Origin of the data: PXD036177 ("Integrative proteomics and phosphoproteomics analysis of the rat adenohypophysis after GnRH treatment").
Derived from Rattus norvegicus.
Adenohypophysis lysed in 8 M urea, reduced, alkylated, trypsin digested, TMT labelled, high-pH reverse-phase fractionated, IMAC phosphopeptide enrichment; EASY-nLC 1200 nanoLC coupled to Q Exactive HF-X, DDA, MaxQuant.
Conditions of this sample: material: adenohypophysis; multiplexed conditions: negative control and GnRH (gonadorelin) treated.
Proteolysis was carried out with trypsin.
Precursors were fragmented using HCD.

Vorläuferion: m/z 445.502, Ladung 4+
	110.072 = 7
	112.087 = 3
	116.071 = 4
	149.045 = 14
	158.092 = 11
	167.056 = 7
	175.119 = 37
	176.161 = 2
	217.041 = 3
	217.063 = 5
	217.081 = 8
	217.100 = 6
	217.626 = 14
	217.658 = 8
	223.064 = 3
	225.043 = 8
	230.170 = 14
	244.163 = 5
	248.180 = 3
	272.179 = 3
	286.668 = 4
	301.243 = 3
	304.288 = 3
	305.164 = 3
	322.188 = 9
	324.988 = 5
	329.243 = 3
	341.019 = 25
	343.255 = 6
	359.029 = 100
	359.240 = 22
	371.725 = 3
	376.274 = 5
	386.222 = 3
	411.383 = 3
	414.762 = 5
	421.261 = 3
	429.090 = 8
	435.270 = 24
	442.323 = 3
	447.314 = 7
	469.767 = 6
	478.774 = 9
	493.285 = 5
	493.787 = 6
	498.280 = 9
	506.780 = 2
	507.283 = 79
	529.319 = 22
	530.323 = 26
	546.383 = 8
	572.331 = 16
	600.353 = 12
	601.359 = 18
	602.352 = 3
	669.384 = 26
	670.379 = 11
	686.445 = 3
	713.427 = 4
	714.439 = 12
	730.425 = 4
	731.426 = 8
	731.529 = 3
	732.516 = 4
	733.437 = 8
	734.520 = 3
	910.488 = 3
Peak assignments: y1 (175.119), y2 (322.188), y3 (435.270), y4 (572.331), y4^2 (286.668), y5 (669.384), y8 (910.488), b7^2 (478.774), b8^2 (507.283), y1-NH3 (158.092), y2-NH3 (305.164), b7-H2O^2 (469.767), imm(H) (110.072), imm(R-NH3) (112.087), whole tag (230.170)
ID: [+229.1629]-REPSAVSGPPHLFR
How sure: confident, 99%
PTMs: a TMT 6/10/11-plex tag on the N-terminus
Formula: C77[13C]4H128N23[15N]O21
Share of listed intensity explained: 35%
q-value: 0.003
Residues whose order the peaks leave open: R1-V6